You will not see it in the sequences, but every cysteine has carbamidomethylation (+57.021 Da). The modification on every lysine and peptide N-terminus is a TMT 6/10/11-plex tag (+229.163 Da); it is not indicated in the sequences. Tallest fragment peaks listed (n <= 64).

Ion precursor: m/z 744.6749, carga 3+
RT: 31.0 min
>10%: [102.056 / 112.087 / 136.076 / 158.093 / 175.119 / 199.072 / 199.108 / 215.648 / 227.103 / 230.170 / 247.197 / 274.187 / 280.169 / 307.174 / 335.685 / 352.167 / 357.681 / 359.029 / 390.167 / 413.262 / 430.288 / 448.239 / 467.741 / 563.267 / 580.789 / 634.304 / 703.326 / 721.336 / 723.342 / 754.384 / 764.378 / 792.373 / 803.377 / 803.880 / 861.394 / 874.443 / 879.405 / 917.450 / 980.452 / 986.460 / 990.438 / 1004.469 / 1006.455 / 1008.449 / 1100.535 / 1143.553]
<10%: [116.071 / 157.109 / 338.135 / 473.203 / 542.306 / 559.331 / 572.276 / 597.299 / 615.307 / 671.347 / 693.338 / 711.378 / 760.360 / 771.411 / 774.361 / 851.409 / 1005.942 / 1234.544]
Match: W(diox)DASASEPEYM(ox)EEVRR
Confidence: moderate
Alternative assignments: W(diox)DASASEP(ox)EYMEEVRR [very low]
From protein: Mitofusin-2 (Mfn2, Q80U63)
Peak identities for the leading candidate:
- 102.056: imm. E
- 112.087: imm. R-NH3
- 136.076: imm. Y
- 157.109: y1-H2O
- 158.093: y1-NH3
- 175.119: y1
- 199.108: int(EP-CO)
- 215.648: y3(2+)
- 227.103: int(EP)
- 230.170: intact tag
- 280.169: y4(2+)
- 335.685: y5-H2O(2+)
- 390.167: int(PEY)
- 413.262: y3-NH3
- 430.288: y3
- 448.239: b1
- 542.306: y4-NH3
- 559.331: y4
- 563.267: b2
- 634.304: b3
- 671.347: y5-NH3
- 693.338: a4
- 703.326: b4-H2O
- 721.336: b4
- 723.342: parent-CH4SO(3+)
- 764.378: a5
- 771.411: y6-CH4SO
- 774.361: b5-H2O
- 792.373: b5
- 851.409: a6
- 861.394: b6-H2O
- 879.405: b6
- 980.452: a7
- 990.438: b7-H2O
- 1008.449: b7
- 1234.544: b9

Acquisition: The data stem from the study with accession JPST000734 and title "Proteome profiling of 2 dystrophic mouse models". The origin of the sample is Mus musculus. The sample: strain: C57BL/6 background; material: tibialis anterior muscle; health: mixed: healthy and Duchenne muscular dystrophy models; time: 80 weeks of age; multiplexed genotypes: wild type, mdx, mdx52 (3 mice each); fraction: IEF fraction 30. The proteins had been digested by trypsin. For these measurements the instrument was Q Exactive and fragmentation was done by HCD.